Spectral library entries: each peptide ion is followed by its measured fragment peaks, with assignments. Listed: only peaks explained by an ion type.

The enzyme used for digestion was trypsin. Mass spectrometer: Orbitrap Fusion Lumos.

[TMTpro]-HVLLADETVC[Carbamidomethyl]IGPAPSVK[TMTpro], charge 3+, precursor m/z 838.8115
245.08 ... 3 <internal-DE>;
246.13 ... 6 <internal-C[Carbamidomethyl]I-CO>;
266.15 ... 4 <internal-PAP>;
271.17 ... 4 <b2++>;
274.12 ... 6 <internal-C[Carbamidomethyl]I>;
305.21 ... 7 <cleaved tag>;
327.72 ... 20 <b3++>;
328.11 ... 4 <internal-DET-H2O>;
331.14 ... 6 <internal-C[Carbamidomethyl]IG>;
346.12 ... 4 <internal-DET>;
367.74 ... 49 <y4++>;
384.26 ... 23 <b4++>;
403.26 ... 4 <y5++>;
414.28 ... 4 <a1>;
419.77 ... 12 <b5++>;
442.27 ... 20 <b1>;
451.32 ... 53 <y1>;
451.78 ... 6 <y6++>;
477.29 ... 48 <b6++>;
541.34 ... 28 <b2>;
541.81 ... 45 <b7++>;
550.38 ... 21 <y2>;
583.33 ... 100 <b8-H2O++>;
592.33 ... 34 <b8++>;
632.86 ... 14 <b9-H2O++>;
637.42 ... 22 <y3>;
654.42 ... 25 <b3>;
721.88 ... 4 <b10++>;
734.47 ... 98 <y4>;
767.51 ... 24 <b4>;
805.51 ... 11 <y5>;
902.56 ... 27 <y6>;
953.57 ... 17 <b6>;
959.58 ... 31 <y7>;
1072.67 ... 5 <y8>;
1082.62 ... 15 <b7>;
1165.65 ... 8 <b8-H2O>;
1183.66 ... 7 <b8>;
1264.71 ... 3 <b9-H2O>;
1282.72 ... 9 <b9>;
1442.76 ... 8 <b10>
ID confidence: 99%

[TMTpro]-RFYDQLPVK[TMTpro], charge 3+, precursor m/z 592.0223
231.16 ... 5 <b1++>;
305.21 ... 21 <cleaved tag>;
324.22 ... 19 <y3++>;
443.74 ... 100 <b4++>;
451.32 ... 71 <y1>;
507.77 ... 62 <b5++>;
550.39 ... 30 <y2>;
612.84 ... 6 <b7++>;
613.34 ... 9 <b7++ M+1>;
647.44 ... 81 <y3>;
754.42 ... 5 <b3-NH3>;
869.45 ... 12 <b4-NH3>;
886.47 ... 37 <b4>;
997.51 ... 13 <b5-NH3>;
1014.53 ... 21 <b5>;
1099.62 ... 30 <a6>;
1127.61 ... 21 <b6>;
1295.74 ... 15 <y8-H2O>;
1323.74 ... 5 <b8>;
1324.75 ... 6 <b8 M+1>
ID confidence: 99%

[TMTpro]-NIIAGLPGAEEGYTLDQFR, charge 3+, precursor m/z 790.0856
136.08 ... 3 <imm. Y>;
155.08 ... 11 <internal-PG>;
175.12 ... 5 <y1>;
201.09 ... 2 <internal-AE>;
226.12 ... 15 <internal-PGA>;
258.11 ... 2 <internal-GAE>;
322.19 ... 4 <y2>;
355.16 ... 16 <internal-PGAE>;
419.26 ... 19 <b1>;
433.22 ... 3 <y3-NH3>;
450.25 ... 26 <y3>;
484.20 ... 11 <internal-PGAEE>;
504.35 ... 9 <a2>;
532.34 ... 52 <b2>;
541.22 ... 4 <internal-PGAEEG>;
548.24 ... 2 <y4-NH3>;
565.27 ... 11 <y4>;
617.43 ... 4 <a3>;
645.43 ... 29 <b3>;
678.36 ... 10 <y5>;
716.46 ... 23 <b4>;
741.85 ... 16 <y13++>;
773.48 ... 100 <b5>;
779.40 ... 22 <y6>;
858.57 ... 18 <a6>;
886.57 ... 47 <b6>;
942.47 ... 12 <y7>;
999.49 ... 38 <y8>;
1040.64 ... 1 <b8>;
1110.52 ... 5 <y9-H2O>;
1128.53 ... 23 <y9>;
1239.56 ... 3 <y10-H2O>;
1257.58 ... 15 <y10>;
1328.61 ... 7 <y11>;
1367.63 ... 2 <y12-H2O>;
1385.63 ... 17 <y12>;
1464.67 ... 3 <y13-H2O>;
1482.69 ... 39 <y13>
ID confidence: 99%

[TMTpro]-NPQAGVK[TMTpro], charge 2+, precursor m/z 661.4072
226.12 ... 6 <internal-PQ>;
297.15 ... 4 <internal-PQA>;
305.21 ... 12 <cleaved tag>;
354.18 ... 2 <internal-PQAG>;
391.26 ... 17 <a1>;
419.26 ... 100 <b1>;
451.32 ... 36 <y1>;
452.28 ... 5 <y6++>;
453.25 ... 3 <internal-PQAGV>;
516.31 ... 4 <b2>;
550.39 ... 9 <y2>;
607.41 ... 35 <y3>;
616.37 ... 6 <a3>;
644.37 ... 21 <b3>;
652.89 ... 17 <p-NH3++>;
678.45 ... 31 <y4>;
687.41 ... 5 <a4>;
715.41 ... 17 <b4>;
772.43 ... 15 <b5>;
789.48 ... 4 <y5-NH3>;
806.50 ... 5 <y5>;
843.50 ... 5 <a6>;
871.49 ... 19 <b6>;
903.56 ... 93 <y6>
ID confidence: 99%